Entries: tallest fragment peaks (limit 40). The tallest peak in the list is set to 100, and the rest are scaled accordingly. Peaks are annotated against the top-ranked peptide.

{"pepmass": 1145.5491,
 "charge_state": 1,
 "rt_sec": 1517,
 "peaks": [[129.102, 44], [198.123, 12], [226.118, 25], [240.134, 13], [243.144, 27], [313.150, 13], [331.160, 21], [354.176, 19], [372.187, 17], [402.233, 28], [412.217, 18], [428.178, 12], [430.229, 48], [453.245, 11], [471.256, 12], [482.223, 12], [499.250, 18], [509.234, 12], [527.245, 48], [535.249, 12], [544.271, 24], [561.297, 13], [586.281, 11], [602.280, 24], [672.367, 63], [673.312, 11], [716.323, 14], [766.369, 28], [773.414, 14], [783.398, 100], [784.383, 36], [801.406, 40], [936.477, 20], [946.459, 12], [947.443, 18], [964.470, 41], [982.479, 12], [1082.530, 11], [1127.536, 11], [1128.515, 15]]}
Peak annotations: 602.280 y4+, 716.323 y5+ +N, 331.160 b3+ +KSD, 430.229 b4+ +V, 544.271 b5+ +N, 672.367 b6+ +K, 801.406 b7+ +E, 964.470 b8+ +Y, 412.217 b4-H2O+, 527.245 b5-NH3+, 783.398 b7-H2O+, 784.383 b7-NH3+, 946.459 b8-H2O+, 947.443 b8-NH3+, 402.233 a4+, 773.414 a7+, 936.477 a8+, 1127.536 p-H2O+, 1128.515 p-NH3+, 243.144 NK internal, 354.176 NKE-H2O internal, 372.187 NKE internal, 471.256 VNKE internal, 535.249 NKEY internal
Possible identities:
1. KSDVNKEYY: confident, 99%
Mods: none; Precursor error: +1.5 ppm; Protein match: Pre-mRNA-splicing factor RBM22 (RBM22, Q9NW64); Location: 109-117; Measured neutral mass: 1144.542 Da; Order not fixed by the main ion series: K1-D3

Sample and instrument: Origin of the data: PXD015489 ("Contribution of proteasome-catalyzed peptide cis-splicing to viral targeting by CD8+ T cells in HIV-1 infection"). The sample under study is from Homo sapiens. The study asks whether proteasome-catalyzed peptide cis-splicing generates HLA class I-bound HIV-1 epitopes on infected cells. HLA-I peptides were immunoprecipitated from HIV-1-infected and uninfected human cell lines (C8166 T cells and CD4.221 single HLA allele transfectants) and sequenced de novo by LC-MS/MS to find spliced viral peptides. Experimental condition: strain: C8166; material: T cell line cells; treatment: uninfected; extract: HLA class I-bound peptides (W6/32 immunoprecipitation). The experiment did not involve protease digestion of the sample. MS instrument: Orbitrap Fusion Lumos.